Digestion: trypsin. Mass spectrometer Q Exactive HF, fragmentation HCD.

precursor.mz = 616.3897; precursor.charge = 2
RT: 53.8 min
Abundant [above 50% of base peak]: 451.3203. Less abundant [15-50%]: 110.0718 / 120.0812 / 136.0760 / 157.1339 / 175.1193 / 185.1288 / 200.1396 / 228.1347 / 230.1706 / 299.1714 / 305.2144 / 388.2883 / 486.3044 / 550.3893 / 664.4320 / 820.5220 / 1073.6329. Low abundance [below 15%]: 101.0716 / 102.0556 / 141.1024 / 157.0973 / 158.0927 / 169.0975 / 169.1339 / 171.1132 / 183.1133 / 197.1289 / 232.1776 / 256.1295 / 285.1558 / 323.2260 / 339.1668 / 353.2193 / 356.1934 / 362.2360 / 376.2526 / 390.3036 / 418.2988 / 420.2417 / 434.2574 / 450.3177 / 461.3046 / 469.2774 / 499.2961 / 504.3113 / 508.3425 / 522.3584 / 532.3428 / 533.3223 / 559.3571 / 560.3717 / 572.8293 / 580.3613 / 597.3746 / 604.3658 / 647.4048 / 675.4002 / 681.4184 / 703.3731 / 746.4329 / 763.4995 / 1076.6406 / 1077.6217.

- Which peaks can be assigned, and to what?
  {"157.1339": "a2", "185.1288": "b2", "285.1558": "internal NLG", "299.1714": "b3", "305.2144": "whole tag", "451.3203": "y1", "469.2774": "b5", "550.3893": "y2", "647.4048": "y3-NH3", "664.4320": "y3", "763.4995": "y4", "820.5220": "y5"}

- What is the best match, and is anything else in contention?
  ALNLGVNVK[TMTpro]
How sure: high, 99%

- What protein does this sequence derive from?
  ATPase 2, plasma membrane-type (AHA2, P19456), residues 500 to 508 (other genes whose proteins hold it: 9).